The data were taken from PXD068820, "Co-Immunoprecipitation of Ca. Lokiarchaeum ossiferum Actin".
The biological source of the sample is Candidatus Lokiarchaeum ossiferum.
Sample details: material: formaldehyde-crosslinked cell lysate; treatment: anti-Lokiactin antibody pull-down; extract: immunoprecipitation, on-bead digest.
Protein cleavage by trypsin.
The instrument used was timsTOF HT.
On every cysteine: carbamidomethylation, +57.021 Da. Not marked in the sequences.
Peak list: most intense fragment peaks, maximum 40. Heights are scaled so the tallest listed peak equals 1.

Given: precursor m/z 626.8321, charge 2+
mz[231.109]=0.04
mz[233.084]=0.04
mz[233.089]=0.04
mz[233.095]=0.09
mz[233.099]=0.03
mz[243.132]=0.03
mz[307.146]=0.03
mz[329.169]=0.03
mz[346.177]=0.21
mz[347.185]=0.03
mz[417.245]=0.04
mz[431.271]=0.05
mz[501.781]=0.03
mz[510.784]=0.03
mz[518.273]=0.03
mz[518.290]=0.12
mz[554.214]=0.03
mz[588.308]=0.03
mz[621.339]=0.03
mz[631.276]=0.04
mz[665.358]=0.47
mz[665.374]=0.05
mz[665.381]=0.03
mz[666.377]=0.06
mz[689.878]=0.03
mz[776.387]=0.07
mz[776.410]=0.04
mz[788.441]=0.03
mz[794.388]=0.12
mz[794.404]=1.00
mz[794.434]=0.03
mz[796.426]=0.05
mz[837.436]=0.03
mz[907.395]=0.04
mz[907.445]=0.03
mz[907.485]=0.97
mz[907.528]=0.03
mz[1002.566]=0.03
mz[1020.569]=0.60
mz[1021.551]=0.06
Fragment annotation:
* 417.245 = y3
* 518.290 = y4
* 665.358 = y5
* 794.404 = y6
* 907.485 = y7
* 1020.569 = y8
* 510.784 = y8^2
* 233.095 = b2
* 346.177 = b3
* 588.308 = b5
* 776.387 = y6-18
* 1002.566 = y8-18
* 501.781 = y8-18^2
* 243.132 = internal IE
Candidate peptides:
1. TMLIEFTELR: 0.99
Chemical formula: C56H93N13O17S; Bond coverage: 6 of 9; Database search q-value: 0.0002; Residues the ladder does not order: T1-M2, E8-R10